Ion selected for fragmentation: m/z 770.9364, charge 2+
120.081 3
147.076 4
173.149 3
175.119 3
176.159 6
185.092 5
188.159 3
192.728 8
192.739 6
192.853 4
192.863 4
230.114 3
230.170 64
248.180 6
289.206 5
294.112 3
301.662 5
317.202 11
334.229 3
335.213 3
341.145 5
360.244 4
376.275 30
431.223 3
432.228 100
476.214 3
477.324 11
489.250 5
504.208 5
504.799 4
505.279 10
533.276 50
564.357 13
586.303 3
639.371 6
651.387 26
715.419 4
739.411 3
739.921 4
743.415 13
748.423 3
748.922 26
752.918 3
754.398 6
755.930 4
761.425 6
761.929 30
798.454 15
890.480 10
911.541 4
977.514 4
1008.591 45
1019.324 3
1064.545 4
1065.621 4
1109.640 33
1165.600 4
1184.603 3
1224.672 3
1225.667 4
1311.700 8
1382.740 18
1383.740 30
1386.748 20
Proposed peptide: (+229.16)-SDTPLFSSTK(+229.16), probability 0.99
Chemical formula: C63[13C]8H115N13[15N]2O22; Precursor mass error: +2.1 ppm; Matched intensity: 67%; Cleavages seen: 9 of 9; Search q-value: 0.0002; Precursor neutral mass: 1539.858 Da
Annotation: 120.081 (imm. F); 230.170 (cleaved tag); 289.206 (a1); 317.202 (b1); 376.275 (y1); 432.228 (b2); 477.324 (y2); 504.799 (y7++); 505.279 (a3); 533.276 (b3); 564.357 (y3); 651.387 (y4); 715.419 (a5); 743.415 (b5); 761.929 (precursor-H2O++); 798.454 (y5); 890.480 (b6); 911.541 (y6); 977.514 (b7); 1008.591 (y7); 1064.545 (b8); 1109.640 (y8); 1165.600 (b9); 1224.672 (y9); 1225.667 (y9 iso1)

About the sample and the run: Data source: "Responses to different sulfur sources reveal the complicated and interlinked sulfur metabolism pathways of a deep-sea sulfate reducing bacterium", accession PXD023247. Organism: Oceanidesulfovibrio marinus. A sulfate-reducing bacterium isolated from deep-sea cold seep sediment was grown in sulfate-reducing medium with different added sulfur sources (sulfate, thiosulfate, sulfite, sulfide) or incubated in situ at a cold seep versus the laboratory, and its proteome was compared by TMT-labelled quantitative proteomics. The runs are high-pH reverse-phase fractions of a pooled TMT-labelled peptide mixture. Experimental condition: run type: fraction series; strain: CS1; material: cells. Protein digestion was performed with trypsin. The spectra come from Q Exactive Plus, and fragmentation was by HCD.